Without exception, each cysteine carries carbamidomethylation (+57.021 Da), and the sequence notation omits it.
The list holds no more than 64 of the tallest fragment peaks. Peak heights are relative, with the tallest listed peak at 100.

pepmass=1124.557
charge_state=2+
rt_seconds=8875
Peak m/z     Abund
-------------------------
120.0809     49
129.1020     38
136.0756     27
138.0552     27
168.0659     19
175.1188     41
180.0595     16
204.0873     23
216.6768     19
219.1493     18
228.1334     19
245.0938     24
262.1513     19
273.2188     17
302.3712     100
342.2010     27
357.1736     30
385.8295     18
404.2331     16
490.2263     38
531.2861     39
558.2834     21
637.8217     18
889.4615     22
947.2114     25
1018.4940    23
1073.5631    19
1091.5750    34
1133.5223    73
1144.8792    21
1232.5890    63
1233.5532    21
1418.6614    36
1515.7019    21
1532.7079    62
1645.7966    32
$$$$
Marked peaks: 120.0809 (F immonium); 175.1188 (y1); 219.1493 (a2); 228.1334 (VQ internal); 342.2010 (DLL internal); 357.1736 (QDL internal); 490.2263 (b4); 531.2861 (y4); 889.4615 (y7); 1018.4940 (y8); 1133.5223 (y9); 1232.5890 (y10); 1418.6614 (y11); 1532.7079 (y12); 1645.7966 (y13)
Peptide call: FVQDLLNWVDEMQVQLDR
Probability correct: 99%
Formula: C100H154N26O31S
Cleavages seen: 10 of 17
Measured neutral mass: 2247.099 Da
Stretches of unproven order: F1-D4, M12-V14, Q15-D17

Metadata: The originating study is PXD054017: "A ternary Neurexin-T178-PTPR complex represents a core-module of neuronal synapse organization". The study covers Mus musculus and Rattus norvegicus. Experimental condition: material: brain membrane fraction; treatment: none (input membranes); method: Q Exactive HF-X, HCD top25. Cleaved with trypsin. Fragmentation method: HCD.